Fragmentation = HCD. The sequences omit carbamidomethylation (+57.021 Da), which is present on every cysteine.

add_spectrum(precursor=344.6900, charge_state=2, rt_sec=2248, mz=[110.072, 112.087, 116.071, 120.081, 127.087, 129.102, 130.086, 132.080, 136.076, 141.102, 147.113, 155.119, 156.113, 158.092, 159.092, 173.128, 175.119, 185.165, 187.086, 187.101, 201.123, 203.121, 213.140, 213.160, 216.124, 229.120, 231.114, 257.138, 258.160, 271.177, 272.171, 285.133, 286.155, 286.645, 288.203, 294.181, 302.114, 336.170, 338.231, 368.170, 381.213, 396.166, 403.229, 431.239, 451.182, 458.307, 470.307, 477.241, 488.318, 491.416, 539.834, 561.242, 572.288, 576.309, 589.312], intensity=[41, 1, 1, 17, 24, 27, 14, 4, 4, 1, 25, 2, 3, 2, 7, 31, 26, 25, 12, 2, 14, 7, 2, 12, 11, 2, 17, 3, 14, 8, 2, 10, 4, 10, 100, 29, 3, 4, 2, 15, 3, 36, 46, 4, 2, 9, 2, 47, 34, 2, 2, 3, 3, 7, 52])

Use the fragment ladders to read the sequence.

In neutral form, the 2+ precursor at m/z 344.6900 has a mass of 687.365 Da.

With water plus a proton (19.018) as the starting point, the y ladder from the C-terminus reads:
y1 147.113: +128.095 = K
y2 294.181: +147.068 = F
y3 431.239: +137.058 = H
y5 589.312: +158.073 = possibly A + S, or G + T (order not shown)
The last y ion falls 99.06 short of MH+, which corresponds to V

What the steps support is V[158.073 Da]HFK; they leave the rest open.

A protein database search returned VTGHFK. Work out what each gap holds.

TG accounts for the 158.073 gap (calc. 158.069).
The whole peptide comes to 687.370 Da, against 687.365 measured.

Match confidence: 0.90
Fragment annotation: y1 (147.113); y2 (294.181); y3 (431.239); y5 (589.312); b2 (201.123); y1-H2O (129.102); y1-NH3 (130.086); y5-NH3 (572.288); y5-H2O^2 (286.155); y5-NH3^2 (286.645); a2 (173.128); imm H (110.072); imm F (120.081)